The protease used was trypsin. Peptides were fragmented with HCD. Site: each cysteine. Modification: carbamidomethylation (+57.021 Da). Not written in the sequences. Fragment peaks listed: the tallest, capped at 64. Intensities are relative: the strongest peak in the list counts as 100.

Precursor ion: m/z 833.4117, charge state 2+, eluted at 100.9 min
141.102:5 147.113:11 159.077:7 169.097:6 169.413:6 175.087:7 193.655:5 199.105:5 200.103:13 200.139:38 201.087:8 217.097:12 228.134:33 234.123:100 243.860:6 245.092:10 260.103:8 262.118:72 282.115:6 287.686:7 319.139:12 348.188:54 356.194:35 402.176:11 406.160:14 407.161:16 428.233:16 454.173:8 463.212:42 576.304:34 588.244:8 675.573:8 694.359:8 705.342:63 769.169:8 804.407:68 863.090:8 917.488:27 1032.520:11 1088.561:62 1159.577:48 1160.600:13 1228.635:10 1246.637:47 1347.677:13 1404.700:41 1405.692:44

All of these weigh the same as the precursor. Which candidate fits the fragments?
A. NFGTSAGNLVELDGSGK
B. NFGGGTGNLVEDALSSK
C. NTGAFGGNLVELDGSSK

Final answer: A, NFGTSAGNLVELDGSGK. Number of matched b and y ions: 14 for A, 5 for B and 1 for C.

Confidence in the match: 0.99
Marked peaks: 147.113 is y1, 159.077 is int(GT), 200.139 is int(NL-CO), 228.134 is int(NL), 234.123 is a2, 245.092 is b2-NH3, 262.118 is b2, 319.139 is b3, 348.188 is y4, 356.194 is int(AGNL), 402.176 is b4-H2O, 463.212 is y5, 576.304 is y6, 705.342 is y7, 804.407 is y8, 917.488 is y9, 1088.561 is y11, 1159.577 is y12, 1228.635 is y13-H2O, 1246.637 is y13, 1347.677 is y14, 1404.700 is y15, 1405.692 is y15 M+1